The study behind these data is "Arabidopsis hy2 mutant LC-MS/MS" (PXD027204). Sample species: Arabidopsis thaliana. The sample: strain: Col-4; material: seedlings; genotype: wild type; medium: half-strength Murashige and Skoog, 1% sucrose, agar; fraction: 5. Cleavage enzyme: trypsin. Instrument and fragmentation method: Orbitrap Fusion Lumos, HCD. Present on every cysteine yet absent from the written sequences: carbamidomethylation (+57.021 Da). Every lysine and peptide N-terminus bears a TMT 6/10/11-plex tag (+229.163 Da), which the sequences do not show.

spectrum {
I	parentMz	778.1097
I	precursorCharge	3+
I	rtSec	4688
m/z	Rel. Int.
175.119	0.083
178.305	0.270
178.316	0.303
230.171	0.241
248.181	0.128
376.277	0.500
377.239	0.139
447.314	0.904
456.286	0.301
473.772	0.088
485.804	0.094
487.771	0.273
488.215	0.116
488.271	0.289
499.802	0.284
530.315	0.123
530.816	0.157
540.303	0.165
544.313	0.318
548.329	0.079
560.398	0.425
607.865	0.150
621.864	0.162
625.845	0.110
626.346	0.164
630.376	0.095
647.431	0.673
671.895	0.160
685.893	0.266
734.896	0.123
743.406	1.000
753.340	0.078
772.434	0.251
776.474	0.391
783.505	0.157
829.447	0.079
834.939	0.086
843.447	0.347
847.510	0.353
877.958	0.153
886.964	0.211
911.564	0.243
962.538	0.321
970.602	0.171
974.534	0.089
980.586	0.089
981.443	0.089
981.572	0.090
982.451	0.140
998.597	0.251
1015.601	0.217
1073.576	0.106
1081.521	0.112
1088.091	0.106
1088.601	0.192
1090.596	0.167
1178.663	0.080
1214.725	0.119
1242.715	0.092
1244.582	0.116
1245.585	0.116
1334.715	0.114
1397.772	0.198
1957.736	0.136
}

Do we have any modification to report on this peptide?
No, there is none to report.

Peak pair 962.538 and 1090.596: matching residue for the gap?
Difference 128.058, in line with glutamine (Q) (residue mass 128.059).

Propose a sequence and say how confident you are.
{"RLNAVQSPFQDAESIAK": "99%"}

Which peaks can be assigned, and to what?
230.17 (cleaved tag), 376.28 (y1), 447.31 (y2), 456.29 (b6^2), 488.22 (int PFQD), 499.80 (b7^2), 548.33 (b8^2), 560.40 (y3), 621.86 (b9^2), 647.43 (y4), 685.89 (b10^2), 734.90 (b11-NH3^2), 743.41 (b11^2), 772.43 (prec-NH3^3), 776.47 (y5), 783.51 (b5), 834.94 (b13-NH3^2), 843.45 (b13^2), 847.51 (y6), 877.96 (b14-H2O^2), 886.96 (b14^2), 911.56 (b6), 962.54 (y7), 970.60 (a7), 980.59 (b7-H2O), 981.57 (b7-NH3), 998.60 (b7), 1073.58 (y8-NH3), 1090.60 (y8), 1214.73 (a9), 1242.72 (b9), 1334.72 (y10)

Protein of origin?
Protein PLASTID TRANSCRIPTIONALLY ACTIVE 16, chloroplastic (PTAC16, Q9STF2), residues 148 to 164; number of other genes with the same peptide: 1.

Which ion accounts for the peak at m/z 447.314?
The m/z 447.314 peak is y2, meaning the last 2 residues (AK), charge 1+.

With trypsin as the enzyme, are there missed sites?
1: after R1.